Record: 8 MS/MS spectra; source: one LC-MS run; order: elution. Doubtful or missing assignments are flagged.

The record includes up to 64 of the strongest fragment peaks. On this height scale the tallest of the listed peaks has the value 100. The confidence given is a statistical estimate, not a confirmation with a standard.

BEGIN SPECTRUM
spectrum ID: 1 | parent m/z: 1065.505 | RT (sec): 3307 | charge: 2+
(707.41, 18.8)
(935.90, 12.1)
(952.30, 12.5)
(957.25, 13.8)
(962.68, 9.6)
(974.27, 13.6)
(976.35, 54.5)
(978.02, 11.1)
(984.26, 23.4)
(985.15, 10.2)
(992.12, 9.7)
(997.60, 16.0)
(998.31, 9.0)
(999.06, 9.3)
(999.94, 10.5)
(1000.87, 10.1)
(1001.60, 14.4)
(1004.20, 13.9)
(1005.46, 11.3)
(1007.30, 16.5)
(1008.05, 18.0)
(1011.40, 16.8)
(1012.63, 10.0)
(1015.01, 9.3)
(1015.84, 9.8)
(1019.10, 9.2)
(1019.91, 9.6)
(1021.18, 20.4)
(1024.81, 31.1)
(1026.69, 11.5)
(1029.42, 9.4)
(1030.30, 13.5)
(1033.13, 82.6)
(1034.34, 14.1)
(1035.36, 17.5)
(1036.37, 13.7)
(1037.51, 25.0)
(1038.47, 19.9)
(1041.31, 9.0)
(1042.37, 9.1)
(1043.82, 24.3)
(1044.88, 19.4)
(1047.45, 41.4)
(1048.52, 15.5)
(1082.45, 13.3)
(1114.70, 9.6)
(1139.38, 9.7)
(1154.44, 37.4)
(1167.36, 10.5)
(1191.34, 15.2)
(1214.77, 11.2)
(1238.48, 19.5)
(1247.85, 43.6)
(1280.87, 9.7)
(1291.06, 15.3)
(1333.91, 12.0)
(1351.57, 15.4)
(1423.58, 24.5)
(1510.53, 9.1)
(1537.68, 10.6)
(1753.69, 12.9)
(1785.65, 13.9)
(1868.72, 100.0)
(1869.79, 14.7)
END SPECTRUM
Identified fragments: 1154.44 -> y10 | 1423.58 -> y13 | 1510.53 -> y14 | 1785.65 -> y17 | 976.35 -> b8 | 1139.38 -> b9 | 1238.48 -> b10 | 1351.57 -> b11 | 1537.68 -> b13 | 1753.69 -> b15 | 1868.72 -> b16 | 1869.79 -> b16 M+1
Match: [TMT6plex]-DSSTSPGDYVLSVSEN[Deamidated]SR
Confidence in the match: firm, 98%
Share of listed intensity explained: 28%

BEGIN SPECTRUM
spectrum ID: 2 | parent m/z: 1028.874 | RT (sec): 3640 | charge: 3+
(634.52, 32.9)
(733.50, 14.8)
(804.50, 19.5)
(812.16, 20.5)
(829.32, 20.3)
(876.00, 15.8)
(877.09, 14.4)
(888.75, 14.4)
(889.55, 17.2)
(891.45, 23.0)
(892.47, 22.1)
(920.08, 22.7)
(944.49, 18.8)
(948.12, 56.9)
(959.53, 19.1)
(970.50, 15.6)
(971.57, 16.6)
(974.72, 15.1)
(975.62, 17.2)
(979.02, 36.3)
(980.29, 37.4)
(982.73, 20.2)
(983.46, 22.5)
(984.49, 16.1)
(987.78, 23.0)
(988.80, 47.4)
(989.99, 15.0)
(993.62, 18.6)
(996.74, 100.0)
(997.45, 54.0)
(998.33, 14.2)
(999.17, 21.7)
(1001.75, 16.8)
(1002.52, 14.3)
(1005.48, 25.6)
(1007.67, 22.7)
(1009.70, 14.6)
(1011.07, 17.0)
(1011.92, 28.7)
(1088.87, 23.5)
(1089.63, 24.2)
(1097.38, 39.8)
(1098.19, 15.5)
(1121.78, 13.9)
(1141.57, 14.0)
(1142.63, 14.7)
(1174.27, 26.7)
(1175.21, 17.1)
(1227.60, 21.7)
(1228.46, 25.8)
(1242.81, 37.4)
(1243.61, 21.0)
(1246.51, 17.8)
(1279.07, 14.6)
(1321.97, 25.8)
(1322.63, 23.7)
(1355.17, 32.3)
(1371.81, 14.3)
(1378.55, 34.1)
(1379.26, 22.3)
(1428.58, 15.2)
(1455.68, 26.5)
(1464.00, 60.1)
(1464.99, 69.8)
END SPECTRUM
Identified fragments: 733.50 -> y2 | 1009.70 -> y4 | 634.52 -> y6++ | 920.08 -> y11++ | 1097.38 -> y14++ | 829.32 -> y17+++ | 1322.63 -> y19++ | 1378.55 -> y20++ | 804.50 -> b6 | 891.45 -> b7 | 988.80 -> b8 | 1246.51 -> b10 | 1355.17 -> b20++ | 970.50 -> b8-H2O | 989.99 -> b8 M+1
Match: [TMT6plex]-VLSAGFSPEEAQQQ[Deamidated]DEEFEK[TMT6plex]K[TMT6plex]
Confidence in the match: speculative, 30%
Close rivals: [TMT6plex]-VLSAGFSPEEAQQ[Deamidated]QDEEFEK[TMT6plex]K[TMT6plex], speculative, 25%; [TMT6plex]-VLSAGFSPEEAQ[Deamidated]QQDEEFEK[TMT6plex]K[TMT6plex], speculative, 20%; [TMT6plex]-VLSAGFSPEEAQQQDEEFEK[TMT6plex]K[TMT6plex] picked at isotope +1, speculative, 20%

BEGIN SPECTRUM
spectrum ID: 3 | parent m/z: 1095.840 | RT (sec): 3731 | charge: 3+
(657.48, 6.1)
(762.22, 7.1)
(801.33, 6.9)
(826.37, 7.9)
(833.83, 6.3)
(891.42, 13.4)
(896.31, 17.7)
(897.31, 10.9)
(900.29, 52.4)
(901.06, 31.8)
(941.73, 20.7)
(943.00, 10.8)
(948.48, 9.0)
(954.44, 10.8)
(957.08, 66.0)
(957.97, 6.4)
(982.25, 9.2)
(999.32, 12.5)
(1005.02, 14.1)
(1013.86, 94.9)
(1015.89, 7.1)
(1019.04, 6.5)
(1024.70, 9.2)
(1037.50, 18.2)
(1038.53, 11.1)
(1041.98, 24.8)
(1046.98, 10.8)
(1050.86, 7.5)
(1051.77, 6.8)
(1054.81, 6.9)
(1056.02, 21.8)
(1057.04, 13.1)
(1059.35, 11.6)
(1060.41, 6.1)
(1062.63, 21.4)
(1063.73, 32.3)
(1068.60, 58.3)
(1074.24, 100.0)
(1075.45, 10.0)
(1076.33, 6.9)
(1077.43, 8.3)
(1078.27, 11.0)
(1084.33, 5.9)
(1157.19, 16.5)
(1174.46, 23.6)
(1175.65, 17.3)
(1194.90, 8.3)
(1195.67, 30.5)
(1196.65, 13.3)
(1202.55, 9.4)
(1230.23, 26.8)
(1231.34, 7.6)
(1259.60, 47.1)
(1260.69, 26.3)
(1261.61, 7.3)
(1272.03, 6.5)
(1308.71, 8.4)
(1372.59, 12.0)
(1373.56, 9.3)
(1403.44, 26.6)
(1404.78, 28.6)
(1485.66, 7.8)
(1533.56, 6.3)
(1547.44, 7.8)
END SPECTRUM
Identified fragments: 826.37 -> y5 | 954.44 -> y6 | 1202.55 -> y8 | 1259.60 -> y9 | 1372.59 -> y10 | 1485.66 -> y11 | 941.73 -> y15++ | 999.32 -> y16++ | 1056.02 -> y17++ | 1194.90 -> y19++ | 896.31 -> b5 | 1059.35 -> b6 | 1174.46 -> b7 | 1403.44 -> b9 | 1547.44 -> b11 | 900.29 -> b13++ | 957.08 -> b14++ | 1013.86 -> b15++ | 1041.98 -> b16++ | 1230.23 -> b19++ | 1404.78 -> b22++ | 1046.98 -> y17-H2O++ | 833.83 -> b12-H2O++ | 891.42 -> b13-H2O++ | 1157.19 -> b18-H2O++ | 897.31 -> b5 M+1 | 1060.41 -> b6 M+1 | 1175.65 -> b7 M+1 | 1260.69 -> y9 M+1 | 1373.56 -> y10 M+1
Match: [TMT6plex]-VEC[Carbamidomethyl]YDYDNDGSHDLIGTFQTTM[Oxidation]TK[TMT6plex] picked at isotope +1
Confidence in the match: good, 90%
Share of listed intensity explained: 56%

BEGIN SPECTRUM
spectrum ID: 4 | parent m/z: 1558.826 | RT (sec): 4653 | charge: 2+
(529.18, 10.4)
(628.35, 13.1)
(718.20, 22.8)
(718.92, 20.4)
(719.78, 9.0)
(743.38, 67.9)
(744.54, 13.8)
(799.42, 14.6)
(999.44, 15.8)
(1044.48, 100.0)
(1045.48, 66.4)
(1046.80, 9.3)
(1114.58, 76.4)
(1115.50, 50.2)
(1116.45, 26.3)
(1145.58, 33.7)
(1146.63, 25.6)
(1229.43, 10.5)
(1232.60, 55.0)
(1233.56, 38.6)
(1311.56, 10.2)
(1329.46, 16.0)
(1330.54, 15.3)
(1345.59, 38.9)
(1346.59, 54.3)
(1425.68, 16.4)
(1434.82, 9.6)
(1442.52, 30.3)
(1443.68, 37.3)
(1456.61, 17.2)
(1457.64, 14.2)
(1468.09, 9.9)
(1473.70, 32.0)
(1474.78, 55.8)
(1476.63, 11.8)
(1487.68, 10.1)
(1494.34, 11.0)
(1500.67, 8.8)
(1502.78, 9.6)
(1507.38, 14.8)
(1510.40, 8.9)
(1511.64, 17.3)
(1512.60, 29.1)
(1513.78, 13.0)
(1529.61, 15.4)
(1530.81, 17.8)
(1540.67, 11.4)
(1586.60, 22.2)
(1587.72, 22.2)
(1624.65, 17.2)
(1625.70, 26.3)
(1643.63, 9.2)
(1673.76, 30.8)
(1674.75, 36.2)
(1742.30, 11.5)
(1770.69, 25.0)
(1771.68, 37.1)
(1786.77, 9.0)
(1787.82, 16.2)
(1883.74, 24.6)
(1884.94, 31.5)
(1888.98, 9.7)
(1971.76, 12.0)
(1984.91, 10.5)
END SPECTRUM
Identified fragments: 718.20 -> y6 | 1044.48 -> y10 | 1145.58 -> y11 | 1232.60 -> y12 | 1345.59 -> y13 | 1473.70 -> y14 | 1586.60 -> y15 | 1673.76 -> y16 | 1786.77 -> y17 | 529.18 -> b3 | 628.35 -> b4 | 743.38 -> b5 | 999.44 -> b7 | 1114.58 -> b8 | 1329.46 -> b10 | 1442.52 -> b11 | 1529.61 -> b12 | 1770.69 -> b14 | 1883.74 -> b15 | 1456.61 -> y14-NH3 | 1984.91 -> y19-NH3 | 1311.56 -> b10-H2O | 1425.68 -> b11-NH3 | 1511.64 -> b12-H2O | 1512.60 -> b12-NH3 | 1624.65 -> b13-H2O | 1625.70 -> b13-NH3 | 744.54 -> b5 M+1 | 1045.48 -> y10 M+1 | 1115.50 -> b8 M+1 | 1146.63 -> y11 M+1 | 1233.56 -> y12 M+1 | 1330.54 -> b10 M+1 | 1457.64 -> y14-NH3 M+1 | 1513.78 -> b12-NH3 M+1 | 1587.72 -> y15 M+1 | 1674.75 -> y16 M+1 | 1884.94 -> b15 M+1
Match: [TMT6plex]-AEVVDQQDNTLSLQLSTPASAPIGLYR picked at isotope +1
Confidence in the match: fair, 70%
Close rivals: [TMT6plex]-AEVVDQQDN[Deamidated]TLSLQLSTPASAPIGLYR, speculative, 15%; [TMT6plex]-AEVVDQQDNTLSLQ[Deamidated]LSTPASAPIGLYR, speculative, 10%
From protein: Protein-glutamine gamma-glutamyltransferase 2 (TGM2, A0A0B8RZZ6); Organism: Sus scrofa

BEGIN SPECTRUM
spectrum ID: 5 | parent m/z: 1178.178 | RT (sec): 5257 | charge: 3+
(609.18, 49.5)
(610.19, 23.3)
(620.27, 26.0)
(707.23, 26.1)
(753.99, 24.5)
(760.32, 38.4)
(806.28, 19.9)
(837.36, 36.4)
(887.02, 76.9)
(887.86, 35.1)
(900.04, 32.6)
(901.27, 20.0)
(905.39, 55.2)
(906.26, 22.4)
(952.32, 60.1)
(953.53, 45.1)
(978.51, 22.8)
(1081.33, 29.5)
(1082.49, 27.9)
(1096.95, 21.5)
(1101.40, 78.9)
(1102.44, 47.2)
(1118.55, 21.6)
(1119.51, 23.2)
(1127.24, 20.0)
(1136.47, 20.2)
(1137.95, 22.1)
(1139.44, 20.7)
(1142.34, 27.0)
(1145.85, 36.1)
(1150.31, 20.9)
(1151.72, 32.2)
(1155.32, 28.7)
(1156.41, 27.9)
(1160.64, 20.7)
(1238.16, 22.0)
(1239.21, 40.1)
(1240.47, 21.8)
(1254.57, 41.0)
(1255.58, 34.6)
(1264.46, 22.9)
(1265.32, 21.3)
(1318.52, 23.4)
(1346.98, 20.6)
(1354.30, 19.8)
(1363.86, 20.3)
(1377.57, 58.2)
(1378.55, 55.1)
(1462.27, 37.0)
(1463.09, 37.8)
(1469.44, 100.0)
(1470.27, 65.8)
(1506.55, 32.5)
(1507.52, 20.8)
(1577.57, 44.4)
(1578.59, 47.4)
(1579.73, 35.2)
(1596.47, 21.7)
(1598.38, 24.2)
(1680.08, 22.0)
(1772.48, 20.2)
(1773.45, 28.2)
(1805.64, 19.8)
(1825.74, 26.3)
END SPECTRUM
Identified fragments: 609.18 -> y5 | 837.36 -> y7 | 952.32 -> y8 | 1081.33 -> y9 | 620.27 -> y11++ | 1354.30 -> y12 | 1363.86 -> y24++ | 707.23 -> b4 | 806.28 -> b5 | 905.39 -> b6 | 1264.46 -> b9 | 1377.57 -> b10 | 1506.55 -> b11 | 753.99 -> b11++ | 1805.64 -> b14 | 1462.27 -> b24++ | 1150.31 -> y10-H2O | 1137.95 -> b18-H2O++ | 1577.57 -> b12 or b26++ | 610.19 -> y5 M+1 | 906.26 -> b6 M+1 | 1265.32 -> b9 M+1 | 1378.55 -> b10 M+1 | 1507.52 -> b11 M+1
Match: [TMT6plex]-ADYQVVDDEIEADLEENDASEDDIDDGFR picked at isotope +1
Confidence in the match: fair, 80%
Close rivals: [TMT6plex]-ADYQVVDDEIEADLEEN[Deamidated]DASEDDIDDGFR, speculative, 10%

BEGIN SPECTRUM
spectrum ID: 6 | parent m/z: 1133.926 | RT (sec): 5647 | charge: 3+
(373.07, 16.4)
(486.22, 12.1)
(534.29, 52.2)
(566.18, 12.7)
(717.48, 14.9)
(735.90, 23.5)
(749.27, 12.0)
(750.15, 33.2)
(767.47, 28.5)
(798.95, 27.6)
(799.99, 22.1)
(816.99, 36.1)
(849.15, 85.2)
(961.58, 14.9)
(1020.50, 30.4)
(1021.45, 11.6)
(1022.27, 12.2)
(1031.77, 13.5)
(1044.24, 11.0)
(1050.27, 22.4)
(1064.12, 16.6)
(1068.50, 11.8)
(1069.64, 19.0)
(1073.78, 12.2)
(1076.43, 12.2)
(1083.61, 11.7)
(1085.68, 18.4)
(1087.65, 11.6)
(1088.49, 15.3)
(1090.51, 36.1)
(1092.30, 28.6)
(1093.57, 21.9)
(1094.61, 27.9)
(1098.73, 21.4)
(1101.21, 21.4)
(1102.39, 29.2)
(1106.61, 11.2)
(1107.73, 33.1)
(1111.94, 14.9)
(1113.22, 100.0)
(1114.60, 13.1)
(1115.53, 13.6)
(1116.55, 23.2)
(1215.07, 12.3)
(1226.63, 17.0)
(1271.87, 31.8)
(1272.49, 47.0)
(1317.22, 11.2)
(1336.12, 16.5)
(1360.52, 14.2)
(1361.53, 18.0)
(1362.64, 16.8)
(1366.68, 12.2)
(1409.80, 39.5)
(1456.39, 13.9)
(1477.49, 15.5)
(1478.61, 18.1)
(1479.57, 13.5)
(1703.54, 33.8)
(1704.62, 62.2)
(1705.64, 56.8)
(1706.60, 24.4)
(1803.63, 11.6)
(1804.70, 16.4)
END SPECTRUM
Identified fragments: 1022.27 -> y8 | 1020.50 -> y18++ | 749.27 -> b13++ | 798.95 -> b14++ | 961.58 -> b17++ | 1114.60 -> b10-H2O
Match: [TMT6plex]-AALAGGTTM[Oxidation]IIDHVVPEPGTSLLSAFDQWR picked at isotope +1
Confidence in the match: speculative, 30%
Close rivals: [TMT6plex]-APAPGSGVGGGGAPGPM[Oxidation]LQVARRWPGPDEVSAR, speculative, 10%

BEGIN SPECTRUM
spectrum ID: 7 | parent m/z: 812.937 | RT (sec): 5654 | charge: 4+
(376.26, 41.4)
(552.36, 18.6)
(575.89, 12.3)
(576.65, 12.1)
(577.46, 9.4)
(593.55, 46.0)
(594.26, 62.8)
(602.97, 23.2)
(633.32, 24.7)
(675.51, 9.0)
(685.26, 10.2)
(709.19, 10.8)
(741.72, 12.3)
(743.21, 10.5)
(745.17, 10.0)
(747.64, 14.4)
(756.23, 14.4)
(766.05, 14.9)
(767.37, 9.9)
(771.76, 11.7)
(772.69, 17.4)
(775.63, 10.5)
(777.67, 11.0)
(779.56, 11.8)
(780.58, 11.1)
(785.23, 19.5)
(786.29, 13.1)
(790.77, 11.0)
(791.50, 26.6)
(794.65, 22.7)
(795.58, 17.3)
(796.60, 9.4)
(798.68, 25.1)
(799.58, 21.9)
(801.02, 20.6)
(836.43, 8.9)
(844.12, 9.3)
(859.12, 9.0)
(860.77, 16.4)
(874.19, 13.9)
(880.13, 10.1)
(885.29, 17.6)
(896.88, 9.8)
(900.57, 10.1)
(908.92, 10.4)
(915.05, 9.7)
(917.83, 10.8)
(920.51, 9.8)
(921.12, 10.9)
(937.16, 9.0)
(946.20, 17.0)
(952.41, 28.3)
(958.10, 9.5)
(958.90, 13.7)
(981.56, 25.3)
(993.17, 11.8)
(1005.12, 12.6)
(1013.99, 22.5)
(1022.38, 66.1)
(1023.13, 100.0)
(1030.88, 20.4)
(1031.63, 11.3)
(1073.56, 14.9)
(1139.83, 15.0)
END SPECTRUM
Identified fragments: 376.26 -> y1 | 633.32 -> y4 | 920.51 -> y6 | 917.83 -> y15++ | 1022.38 -> y17++
Match: [TMT6plex]-ELSALGSDTTPLPSWAALNSSTWGSLK[TMT6plex] picked at isotope +1
Confidence in the match: fair, 80%

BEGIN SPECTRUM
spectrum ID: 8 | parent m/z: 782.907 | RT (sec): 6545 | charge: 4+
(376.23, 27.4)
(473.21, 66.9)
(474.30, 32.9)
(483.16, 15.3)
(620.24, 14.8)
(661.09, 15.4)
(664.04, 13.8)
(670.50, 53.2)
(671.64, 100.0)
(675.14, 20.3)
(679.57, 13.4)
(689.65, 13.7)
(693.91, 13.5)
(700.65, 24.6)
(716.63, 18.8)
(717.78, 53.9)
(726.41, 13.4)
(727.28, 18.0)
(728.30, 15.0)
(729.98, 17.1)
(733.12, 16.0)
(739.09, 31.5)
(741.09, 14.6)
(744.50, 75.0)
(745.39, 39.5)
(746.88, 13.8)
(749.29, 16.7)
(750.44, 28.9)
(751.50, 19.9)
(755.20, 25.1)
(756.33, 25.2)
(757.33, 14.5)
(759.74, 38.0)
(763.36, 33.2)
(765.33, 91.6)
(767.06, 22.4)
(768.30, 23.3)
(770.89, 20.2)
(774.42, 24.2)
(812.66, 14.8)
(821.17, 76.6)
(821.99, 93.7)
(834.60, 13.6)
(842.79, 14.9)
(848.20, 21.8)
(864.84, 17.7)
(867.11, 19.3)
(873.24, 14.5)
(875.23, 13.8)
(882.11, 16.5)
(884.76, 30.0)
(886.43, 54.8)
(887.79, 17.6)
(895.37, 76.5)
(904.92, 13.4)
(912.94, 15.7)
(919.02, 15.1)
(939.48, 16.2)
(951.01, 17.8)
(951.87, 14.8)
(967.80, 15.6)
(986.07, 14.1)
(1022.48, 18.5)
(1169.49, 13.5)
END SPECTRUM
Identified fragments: 376.23 -> y1 | 473.21 -> y2 | 620.24 -> y3 | 821.17 -> y12++ | 951.01 -> y14++ | 744.50 -> b11++
Match: [TMT6plex]-GIYTSDVFDIFPGTYQTLEMFPK[TMT6plex] picked at isotope +1
Confidence in the match: fair, 80%

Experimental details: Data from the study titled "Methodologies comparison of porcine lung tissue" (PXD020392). Source organism: Sus scrofa domesticus. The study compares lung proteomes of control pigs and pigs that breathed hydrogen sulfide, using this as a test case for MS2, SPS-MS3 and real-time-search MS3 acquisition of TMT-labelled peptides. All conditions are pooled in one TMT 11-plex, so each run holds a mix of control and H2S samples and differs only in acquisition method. Lung proteins extracted by boiling in SDS/NP-40 lysis buffer, BCA and in-gel quantitation, TMT 11-plex labelling, peptide fractionation, Orbitrap LC-MS with MS2, SPS-MS3 or RTS-MS3 acquisition. Conditions of this sample: material: lung tissue; tmt mix: control and hydrogen sulfide inhalation lung samples; fraction: fraction 4. The peptides result from digestion with trypsin. The fragmentation method was CID, and the measurements were made on Orbitrap Fusion Lumos. Fragments were measured at unit resolution, so match them within 0.5 m/z.